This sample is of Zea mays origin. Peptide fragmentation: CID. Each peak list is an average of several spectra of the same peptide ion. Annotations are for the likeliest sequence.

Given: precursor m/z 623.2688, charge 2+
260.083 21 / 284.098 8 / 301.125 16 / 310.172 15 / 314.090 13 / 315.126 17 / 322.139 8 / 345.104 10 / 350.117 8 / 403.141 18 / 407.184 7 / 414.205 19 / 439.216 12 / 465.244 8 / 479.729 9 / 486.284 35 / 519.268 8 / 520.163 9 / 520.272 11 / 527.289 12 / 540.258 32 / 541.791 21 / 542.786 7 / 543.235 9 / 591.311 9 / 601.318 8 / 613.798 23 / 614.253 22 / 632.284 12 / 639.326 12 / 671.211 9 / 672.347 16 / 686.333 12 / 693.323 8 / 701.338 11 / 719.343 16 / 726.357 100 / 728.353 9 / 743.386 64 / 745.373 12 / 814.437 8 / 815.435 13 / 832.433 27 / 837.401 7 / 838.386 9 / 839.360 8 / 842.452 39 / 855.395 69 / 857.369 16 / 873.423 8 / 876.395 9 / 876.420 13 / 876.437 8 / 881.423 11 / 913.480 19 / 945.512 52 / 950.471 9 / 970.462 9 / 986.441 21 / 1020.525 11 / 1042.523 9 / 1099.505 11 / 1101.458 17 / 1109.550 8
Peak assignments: y2 +YK = 310.172 | y3 +E = 439.216 | y4 +T = 540.258 | y5 +V = 639.326 | y6 +S = 726.357 | y7 +E = 855.395 | y8 +M = 986.441 | y9 +D = 1101.458 | b3 +GSD = 260.083 | b5 +ME = 520.163 | p-H2O++ = 614.253
Peptide call: GSDMESVTEYK
Confidence: near certain
Monoisotopic mass: 1244.5231 Da; Intensity explained: 30%